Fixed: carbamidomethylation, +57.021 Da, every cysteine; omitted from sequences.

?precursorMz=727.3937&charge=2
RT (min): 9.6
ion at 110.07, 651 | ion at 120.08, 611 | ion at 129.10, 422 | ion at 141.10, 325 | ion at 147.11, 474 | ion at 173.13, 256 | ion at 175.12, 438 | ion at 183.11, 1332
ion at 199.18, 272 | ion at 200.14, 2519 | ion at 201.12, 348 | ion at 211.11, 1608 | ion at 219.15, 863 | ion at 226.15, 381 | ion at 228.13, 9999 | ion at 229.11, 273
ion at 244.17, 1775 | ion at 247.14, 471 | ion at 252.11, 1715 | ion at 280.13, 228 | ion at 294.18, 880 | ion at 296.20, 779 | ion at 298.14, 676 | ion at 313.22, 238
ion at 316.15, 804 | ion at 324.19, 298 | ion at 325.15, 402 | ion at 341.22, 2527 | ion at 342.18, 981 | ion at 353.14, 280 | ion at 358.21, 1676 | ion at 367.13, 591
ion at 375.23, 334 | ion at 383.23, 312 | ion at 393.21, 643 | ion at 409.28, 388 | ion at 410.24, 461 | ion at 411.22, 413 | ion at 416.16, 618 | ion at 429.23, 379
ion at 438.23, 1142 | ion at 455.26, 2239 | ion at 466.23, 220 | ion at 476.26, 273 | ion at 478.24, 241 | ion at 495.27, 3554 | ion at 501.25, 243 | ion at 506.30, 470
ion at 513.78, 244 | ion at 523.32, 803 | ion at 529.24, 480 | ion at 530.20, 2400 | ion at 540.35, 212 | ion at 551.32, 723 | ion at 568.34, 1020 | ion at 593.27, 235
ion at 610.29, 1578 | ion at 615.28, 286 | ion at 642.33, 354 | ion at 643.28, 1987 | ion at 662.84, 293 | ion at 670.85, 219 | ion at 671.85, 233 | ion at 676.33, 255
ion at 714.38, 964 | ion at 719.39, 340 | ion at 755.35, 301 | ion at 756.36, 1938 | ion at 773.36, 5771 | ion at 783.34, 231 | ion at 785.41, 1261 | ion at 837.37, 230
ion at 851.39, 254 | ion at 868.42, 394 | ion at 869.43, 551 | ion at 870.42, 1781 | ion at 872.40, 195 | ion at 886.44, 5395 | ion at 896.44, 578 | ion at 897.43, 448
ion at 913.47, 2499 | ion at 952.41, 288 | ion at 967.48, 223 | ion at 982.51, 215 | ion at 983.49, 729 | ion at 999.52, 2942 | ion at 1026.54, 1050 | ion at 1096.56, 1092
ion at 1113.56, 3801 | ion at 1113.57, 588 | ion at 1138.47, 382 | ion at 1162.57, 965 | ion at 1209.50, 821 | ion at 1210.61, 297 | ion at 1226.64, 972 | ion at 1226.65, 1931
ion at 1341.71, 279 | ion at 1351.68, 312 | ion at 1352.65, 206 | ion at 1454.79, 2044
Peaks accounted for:
m/z 147.11: y(1)
m/z 244.17: y(2)
m/z 358.21: y(3)
m/z 495.27: y(4)
m/z 610.29: y(5)
m/z 773.36: y(6)
m/z 886.44: y(7)
m/z 999.52: y(8)
m/z 1113.57: y(9)
m/z 1226.65: y(10)
m/z 670.85: y(11)++
m/z 228.13: b(2)
m/z 341.22: b(3)
m/z 455.26: b(4)
m/z 568.34: b(5)
m/z 1210.61: b(10)
m/z 129.10: y(1)-H2O
m/z 226.15: y(2)-H2O
m/z 478.24: y(4)-NH3
m/z 593.27: y(5)-NH3
m/z 755.35: y(6)-H2O
m/z 868.42: y(7)-H2O
m/z 211.11: b(2)-NH3
m/z 324.19: b(3)-NH3
m/z 438.23: b(4)-NH3
m/z 551.32: b(5)-NH3
m/z 200.14: a(2)
m/z 313.22: a(3)
m/z 540.35: a(5)
m/z 252.11: HN internal
m/z 342.18: NLN internal
m/z 367.13: DHN internal
m/z 416.16: YDH internal
m/z 529.24: IYDH internal
m/z 530.20: YDHN internal
m/z 110.07: imm. H
Peptide call: INLNLIYDHNPK [secure, 99%]
Molecular formula: C66H104N18O19 | Share of listed intensity explained: 58% | Bond coverage: 11 of 11 | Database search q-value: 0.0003 | Residues whose order the peaks leave open: none

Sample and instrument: Protease used: trypsin. The instrument was Orbitrap Fusion Lumos.